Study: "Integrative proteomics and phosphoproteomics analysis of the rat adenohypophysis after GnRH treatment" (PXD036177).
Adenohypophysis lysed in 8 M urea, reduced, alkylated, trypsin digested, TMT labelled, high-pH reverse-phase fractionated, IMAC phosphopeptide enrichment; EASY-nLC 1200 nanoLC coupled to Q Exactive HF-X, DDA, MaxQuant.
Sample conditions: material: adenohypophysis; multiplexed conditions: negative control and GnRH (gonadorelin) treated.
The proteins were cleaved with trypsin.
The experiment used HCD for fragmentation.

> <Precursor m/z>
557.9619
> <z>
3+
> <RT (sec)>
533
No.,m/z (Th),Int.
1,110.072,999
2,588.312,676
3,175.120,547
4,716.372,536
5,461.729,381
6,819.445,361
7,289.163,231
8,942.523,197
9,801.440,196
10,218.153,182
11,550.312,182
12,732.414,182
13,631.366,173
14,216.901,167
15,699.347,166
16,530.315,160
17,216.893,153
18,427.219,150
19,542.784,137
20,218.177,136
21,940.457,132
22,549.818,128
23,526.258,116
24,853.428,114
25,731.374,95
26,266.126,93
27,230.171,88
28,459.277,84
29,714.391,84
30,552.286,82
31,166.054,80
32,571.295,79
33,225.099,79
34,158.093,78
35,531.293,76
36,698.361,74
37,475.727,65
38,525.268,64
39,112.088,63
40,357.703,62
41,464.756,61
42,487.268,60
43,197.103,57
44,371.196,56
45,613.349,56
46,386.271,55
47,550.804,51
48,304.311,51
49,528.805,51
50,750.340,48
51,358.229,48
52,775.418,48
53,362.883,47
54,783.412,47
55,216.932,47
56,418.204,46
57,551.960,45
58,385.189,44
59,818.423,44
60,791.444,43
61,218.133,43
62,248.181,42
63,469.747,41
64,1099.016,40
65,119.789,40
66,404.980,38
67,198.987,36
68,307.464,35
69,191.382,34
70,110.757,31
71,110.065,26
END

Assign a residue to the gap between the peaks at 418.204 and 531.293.
Between the peaks lies a gap of 113.089, matching leucine or isoleucine (L/I), for which the residue mass is 113.084.

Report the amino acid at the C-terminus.
Residue: arginine (R).

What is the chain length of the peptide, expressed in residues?
It has 13 residues.

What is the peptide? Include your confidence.
[TMT6plex]-QTATTSHQGLENR
Certainty: 99%

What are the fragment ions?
[(110.072, "H immonium"), (112.088, "R-NH3 immonium"), (158.093, "y1-NH3"), (175.120, "y1"), (197.103, "SH-CO internal"), (225.099, "SH internal"), (230.171, "cleaved tag"), (266.126, "HQ internal"), (289.163, "y2"), (358.229, "b1"), (418.204, "y3"), (427.219, "y7++"), (459.277, "b2"), (461.729, "y8-H2O++"), (469.747, "b7-H2O++"), (530.315, "b3"), (531.293, "y4"), (542.784, "b8++"), (551.960, "precursor-H2O+++"), (552.286, "precursor-NH3+++"), (571.295, "b9++"), (588.312, "y5"), (613.349, "b4-H2O"), (631.366, "b4"), (698.361, "y6-H2O"), (699.347, "y6-NH3"), (716.372, "y6"), (732.414, "b5"), (791.444, "a6"), (801.440, "b6-H2O"), (819.445, "b6"), (853.428, "y7"), (940.457, "y8")]

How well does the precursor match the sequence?
Expected m/z 557.9586; deviation +6.0 ppm.

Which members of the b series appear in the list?
b1, b2, b3, b4, b5, b6, b8 and b9.

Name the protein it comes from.
DNA polymerase iota (Poli, A0A8I6AJS8), residues 673 to 685.